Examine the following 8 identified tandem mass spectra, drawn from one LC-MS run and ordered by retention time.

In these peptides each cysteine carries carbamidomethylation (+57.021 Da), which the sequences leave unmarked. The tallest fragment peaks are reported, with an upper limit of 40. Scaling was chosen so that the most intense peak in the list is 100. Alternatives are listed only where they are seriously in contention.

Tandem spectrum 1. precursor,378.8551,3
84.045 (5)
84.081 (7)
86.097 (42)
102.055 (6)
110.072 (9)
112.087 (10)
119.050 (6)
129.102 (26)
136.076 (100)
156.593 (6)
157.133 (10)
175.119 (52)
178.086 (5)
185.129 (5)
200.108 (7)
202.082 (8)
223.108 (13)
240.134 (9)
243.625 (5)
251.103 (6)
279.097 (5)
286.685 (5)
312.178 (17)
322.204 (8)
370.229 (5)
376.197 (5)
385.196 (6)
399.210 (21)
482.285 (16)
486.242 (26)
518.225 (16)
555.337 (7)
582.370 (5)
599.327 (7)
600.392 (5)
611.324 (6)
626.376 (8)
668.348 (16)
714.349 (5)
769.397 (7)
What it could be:
1) EKYDLSSHR (99%)
Modifications: none | Neutral mass: 1133.543 Da
Interpreted peaks: immonium E-H2O = 84.05, immonium K-NH3 = 84.08, immonium L/I = 86.10, a1 = 102.06, immonium H = 110.07, immonium R-NH3 = 112.09, immonium Y = 136.08, y2 2+ = 156.59, y1 = 175.12, y3 2+ = 200.11, b2-H2O = 240.13, y4 2+ = 243.63, int. YD-CO = 251.10, int. YD = 279.10, y2 = 312.18, y3 = 399.21, y4 = 486.24, b4-H2O = 518.23, y5 = 599.33, y6 = 714.35

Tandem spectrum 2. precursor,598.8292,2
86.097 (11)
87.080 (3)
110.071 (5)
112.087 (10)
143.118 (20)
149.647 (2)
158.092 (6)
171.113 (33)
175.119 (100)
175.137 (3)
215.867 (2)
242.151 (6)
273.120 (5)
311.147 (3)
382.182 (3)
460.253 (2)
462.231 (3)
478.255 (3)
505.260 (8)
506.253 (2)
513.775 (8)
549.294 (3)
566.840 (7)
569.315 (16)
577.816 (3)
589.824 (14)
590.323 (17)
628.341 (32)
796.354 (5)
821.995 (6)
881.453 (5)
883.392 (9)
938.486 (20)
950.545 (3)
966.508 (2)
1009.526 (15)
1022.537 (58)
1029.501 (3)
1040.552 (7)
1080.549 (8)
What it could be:
1) VAAGGGRPAGLDR (99%)
Modifications: none | Neutral mass: 1195.644 Da
Interpreted peaks: immonium L/I = 86.10, immonium R-NH3 = 112.09, a2 = 143.12, y1-NH3 = 158.09, b2 = 171.11, y1 = 175.12, b3 = 242.15, y2-NH3 = 273.12, y4 = 460.25, y10 2+ = 478.26, y11-NH3 2+ = 505.26, y11 2+ = 513.78, y12 2+ = 549.29, b7 = 569.32, parent-H2O 2+ = 589.82, parent-H2O 2+ 13C = 590.32, y6 = 628.34, y9-NH3 = 881.45, y10-NH3 = 938.49, y11-NH3 = 1009.53, b12 = 1022.54, y12-NH3 = 1080.55

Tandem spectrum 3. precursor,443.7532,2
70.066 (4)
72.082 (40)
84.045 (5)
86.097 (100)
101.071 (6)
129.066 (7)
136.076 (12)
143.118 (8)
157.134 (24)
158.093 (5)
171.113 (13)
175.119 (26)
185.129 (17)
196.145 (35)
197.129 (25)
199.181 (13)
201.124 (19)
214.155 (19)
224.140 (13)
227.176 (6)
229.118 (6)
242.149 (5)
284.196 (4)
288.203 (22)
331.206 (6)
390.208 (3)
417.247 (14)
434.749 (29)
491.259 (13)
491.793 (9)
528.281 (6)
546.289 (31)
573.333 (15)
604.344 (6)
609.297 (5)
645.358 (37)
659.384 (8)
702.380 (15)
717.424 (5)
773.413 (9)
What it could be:
1) QIVEELR (99%)
Modifications: none | Neutral mass: 885.492 Da
Interpreted peaks: immonium V = 72.08, immonium E-H2O = 84.05, immonium L/I = 86.10, a1 = 101.07, y1-NH3 = 158.09, y1 = 175.12, int. VE-CO = 201.12, a2 = 214.16, b2-H2O = 224.14, int. VE = 229.12, b2 = 242.15, y2 = 288.20, y3 = 417.25, parent-H2O 2+ = 434.75, y4-H2O = 528.28, y4 = 546.29, y5 = 645.36
Probable second peptide in the scan: VALITGGTR (2+), giving b2 = 171.11, b3 = 284.20, y4 = 390.21, y5 = 491.26, y6 = 604.34, y7 = 717.42

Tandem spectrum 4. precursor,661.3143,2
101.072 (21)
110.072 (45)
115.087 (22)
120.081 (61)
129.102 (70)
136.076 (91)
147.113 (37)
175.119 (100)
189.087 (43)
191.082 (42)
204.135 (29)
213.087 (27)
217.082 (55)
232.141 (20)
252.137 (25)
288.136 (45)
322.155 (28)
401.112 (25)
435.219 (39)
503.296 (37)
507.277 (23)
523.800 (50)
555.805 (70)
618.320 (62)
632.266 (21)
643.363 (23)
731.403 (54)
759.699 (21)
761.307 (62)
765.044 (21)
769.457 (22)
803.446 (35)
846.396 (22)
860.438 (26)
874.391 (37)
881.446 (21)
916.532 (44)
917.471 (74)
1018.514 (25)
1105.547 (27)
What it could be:
1) TDSTGELDASLGR (99%)
Modifications: none | Neutral mass: 1320.614 Da
Interpreted peaks: y1 = 175.12, a2 = 189.09, b2 = 217.08, y2 = 232.14, y5 = 503.30, y6 = 618.32, y7 = 731.40, y8 = 860.44, y9 = 917.47, y10 = 1018.51, y11 = 1105.55

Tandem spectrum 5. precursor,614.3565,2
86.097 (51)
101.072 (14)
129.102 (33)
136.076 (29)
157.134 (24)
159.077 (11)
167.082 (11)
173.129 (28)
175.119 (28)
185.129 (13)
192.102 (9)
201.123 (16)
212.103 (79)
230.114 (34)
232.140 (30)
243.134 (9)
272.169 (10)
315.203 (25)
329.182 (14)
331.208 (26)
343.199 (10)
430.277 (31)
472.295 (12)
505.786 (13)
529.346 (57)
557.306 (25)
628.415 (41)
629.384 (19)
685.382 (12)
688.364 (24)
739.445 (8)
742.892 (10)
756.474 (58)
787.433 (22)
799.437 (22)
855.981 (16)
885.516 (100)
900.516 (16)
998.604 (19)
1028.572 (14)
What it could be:
1) ASAIEQVVVVGR (99%)
Modifications: none | Neutral mass: 1226.698 Da
Interpreted peaks: immonium L/I = 86.10, immonium Q = 101.07, int. AI-CO = 157.13, b2 = 159.08, y1 = 175.12, int. AI = 185.13, b3-H2O = 212.10, b3 = 230.11, y2 = 232.14, int. IE = 243.13, a4 = 315.20, y3 = 331.21, b4 = 343.20, y4 = 430.28, y5 = 529.35, y6 = 628.42, y7-NH3 = 739.45, y7 = 756.47, y8 = 885.52, y9 = 998.60

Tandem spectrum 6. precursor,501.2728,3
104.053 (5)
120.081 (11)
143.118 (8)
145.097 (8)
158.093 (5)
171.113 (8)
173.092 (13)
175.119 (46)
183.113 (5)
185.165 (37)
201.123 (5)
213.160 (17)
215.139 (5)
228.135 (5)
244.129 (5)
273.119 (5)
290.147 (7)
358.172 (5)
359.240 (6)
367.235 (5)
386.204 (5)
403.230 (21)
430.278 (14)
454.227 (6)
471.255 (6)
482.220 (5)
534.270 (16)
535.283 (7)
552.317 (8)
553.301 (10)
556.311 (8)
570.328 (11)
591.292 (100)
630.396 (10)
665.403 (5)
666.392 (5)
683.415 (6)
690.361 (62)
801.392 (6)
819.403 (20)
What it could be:
1) VLTAANLEVGMLDR (99%)
Modifications: none | Neutral mass: 1500.797 Da
Interpreted peaks: immonium M = 104.05, int. TA-CO = 145.10, y1-NH3 = 158.09, int. TA = 173.09, y1 = 175.12, a2 = 185.17, b2 = 213.16, int. LT = 215.14, int. NL = 228.14, int. TAA = 244.13, y2-NH3 = 273.12, y2 = 290.15, int. TAAN = 358.17, b4-H2O = 367.24, y3-NH3 = 386.20, y3 = 403.23, y4 = 534.27, b6-H2O = 552.32, b6-NH3 = 553.30, b6 = 570.33, y5 = 591.29, b7-H2O = 665.40, b7 = 683.42, y6 = 690.36, y7-H2O = 801.39, y7 = 819.40

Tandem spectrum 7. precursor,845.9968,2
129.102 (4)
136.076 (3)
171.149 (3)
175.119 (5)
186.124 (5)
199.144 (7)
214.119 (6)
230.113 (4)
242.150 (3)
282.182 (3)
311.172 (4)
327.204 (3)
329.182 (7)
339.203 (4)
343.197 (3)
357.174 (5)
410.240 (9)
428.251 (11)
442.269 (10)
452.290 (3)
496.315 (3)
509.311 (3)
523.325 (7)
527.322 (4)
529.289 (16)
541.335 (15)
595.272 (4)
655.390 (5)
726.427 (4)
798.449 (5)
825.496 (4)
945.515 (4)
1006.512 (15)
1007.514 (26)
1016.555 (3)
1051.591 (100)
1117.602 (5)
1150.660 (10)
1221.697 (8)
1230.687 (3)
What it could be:
1) VVLSAAVPEVAPLAGAAR (90%)
Modifications: none | Neutral mass: 1689.979 Da
Interpreted peaks: a2 = 171.15, y1 = 175.12, b2 = 199.14, int. SAA = 230.11, int. AAV = 242.15, int. APL = 282.18, int. SAAV = 329.18, int. AAVP = 339.20, int. LSAA = 343.20, int. PLAGA = 410.24, b5-H2O = 452.29, b6-H2O = 523.33, b6 = 541.34, y7 = 655.39, y8 = 726.43, y9 = 825.50, y11 = 1051.59, y12 = 1150.66, y13 = 1221.70

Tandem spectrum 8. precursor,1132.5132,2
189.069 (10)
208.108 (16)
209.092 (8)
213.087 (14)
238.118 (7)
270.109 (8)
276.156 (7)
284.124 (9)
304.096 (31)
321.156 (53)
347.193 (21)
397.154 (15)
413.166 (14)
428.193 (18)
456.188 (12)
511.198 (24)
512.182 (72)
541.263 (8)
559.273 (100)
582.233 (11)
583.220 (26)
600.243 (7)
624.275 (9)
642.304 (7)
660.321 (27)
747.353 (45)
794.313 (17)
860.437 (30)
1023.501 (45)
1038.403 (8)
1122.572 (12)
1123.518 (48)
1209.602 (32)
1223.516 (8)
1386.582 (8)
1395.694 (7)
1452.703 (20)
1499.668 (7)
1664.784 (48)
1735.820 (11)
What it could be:
1) QPGMDAPDGWSVYLSTPDAEK (99%)
Modifications: none | Neutral mass: 2263.012 Da
Interpreted peaks: int. GM = 189.07, b2-H2O = 208.11, b2-NH3 = 209.09, int. PD = 213.09, int. PDG = 270.11, y2 = 276.16, int. DAP = 284.12, int. GMD = 304.10, y3 = 347.19, b4-NH3 = 397.15, int. PDAE = 413.17, int. PDGW = 456.19, b5-H2O = 511.20, b5-NH3 = 512.18, y5-H2O = 541.26, y5 = 559.27, b6-H2O = 582.23, b6-NH3 = 583.22, b6 = 600.24, y6-H2O = 642.30, y6 = 660.32, y7 = 747.35, b8-H2O = 794.31, y8 = 860.44, y9 = 1023.50, b10-NH3 = 1038.40, y10 = 1122.57, parent-H2O 2+ = 1123.52, y11 = 1209.60, b12-H2O = 1223.52, b13-H2O = 1386.58, y13 = 1452.70, b14-H2O = 1499.67, y15 = 1664.78, y16 = 1735.82

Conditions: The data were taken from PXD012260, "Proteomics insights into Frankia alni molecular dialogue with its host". Sample source (organism): Frankia alni ACN14a. The sample: strain: ACN14a. Digest: trypsin. Note that the instrument was Q Exactive.